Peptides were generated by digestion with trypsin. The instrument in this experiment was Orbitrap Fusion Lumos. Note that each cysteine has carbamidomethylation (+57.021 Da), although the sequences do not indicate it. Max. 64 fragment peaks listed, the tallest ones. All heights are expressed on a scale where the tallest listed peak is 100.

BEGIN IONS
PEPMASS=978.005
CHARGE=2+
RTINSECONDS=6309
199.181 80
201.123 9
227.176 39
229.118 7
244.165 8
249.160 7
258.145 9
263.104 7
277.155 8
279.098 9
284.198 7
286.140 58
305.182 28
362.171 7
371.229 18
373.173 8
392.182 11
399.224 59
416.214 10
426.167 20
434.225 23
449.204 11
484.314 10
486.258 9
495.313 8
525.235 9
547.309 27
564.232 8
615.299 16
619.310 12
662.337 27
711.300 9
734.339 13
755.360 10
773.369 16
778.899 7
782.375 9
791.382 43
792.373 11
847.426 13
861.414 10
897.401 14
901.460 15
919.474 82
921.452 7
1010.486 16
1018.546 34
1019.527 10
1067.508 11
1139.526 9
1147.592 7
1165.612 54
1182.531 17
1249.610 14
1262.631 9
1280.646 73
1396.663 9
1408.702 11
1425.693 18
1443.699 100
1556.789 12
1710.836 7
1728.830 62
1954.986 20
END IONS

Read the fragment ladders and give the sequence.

Precursor m/z = 978.005, charge = 2+, neutral mass = 1953.995 Da.

Beginning at water plus a proton (19.018), read the y ions from the C-terminus:
y ion 305.182: +286.164 = a gap, left open
y ion 434.225: +129.043 = E
y ion 547.309: +113.084 = L/I
y ion 662.337: +115.028 = D
y ion 791.382: +129.045 = E
y ion 919.474: +128.092 = K
y ion 1018.546: +99.072 = V
y ion 1165.612: +147.066 = F
y ion 1280.646: +115.034 = D
y ion 1443.699: +163.053 = Y
y ion 1556.789: +113.090 = L/I
y ion 1728.830: +172.041 = a gap (could be D + G, in either order)
MH+ - last y ion: 226.17 = perhaps L/I + L/I

From a start of one proton (1.007), the b ions read from the N-terminal end:
b2 227.176: +226.169 = perhaps L/I + L/I
b3 284.198: +57.022 = G
b4 399.224: +115.026 = D
b ion 1408.702: +1009.478 = a gap, left open

So far the sequence reads <gap 226.169>GDLYDFVKEDLE<gap 286.164>, with masses in place of the unread parts. Read L as L or I.

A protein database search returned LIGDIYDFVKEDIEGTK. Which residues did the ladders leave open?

- LI: calculated 226.168, observed 226.169
- GTK: calculated 286.164, observed 286.164
Whole peptide: calculated 1953.994 Da, measured 1953.995.

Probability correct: 0.99
Assigned peaks: 199.181 (a2); 201.123 (internal DI-CO); 227.176 (b2); 229.118 (internal DI); 249.160 (internal IY-CO); 258.145 (internal KE); 263.104 (internal DF); 277.155 (internal IY); 279.098 (internal YD); 284.198 (b3); 286.140 (internal IGD); 305.182 (y3); 362.171 (internal DFV); 371.229 (a4); 373.173 (internal KED); 392.182 (internal DIY); 399.224 (b4); 416.214 (y4-H2O); 426.167 (internal YDF); 434.225 (y4); 449.204 (internal GDIY); 486.258 (internal KEDI); 525.235 (internal YDFV); 547.309 (y5); 662.337 (y6); 773.369 (y7-H2O); 778.899 (y13++); 791.382 (y7); 901.460 (y8-H2O); 919.474 (y8); 1018.546 (y9); 1165.612 (y10); 1262.631 (y11-H2O); 1280.646 (y11); 1408.702 (b12); 1425.693 (y12-H2O); 1443.699 (y12); 1556.789 (y13); 1710.836 (y15-H2O); 1728.830 (y15)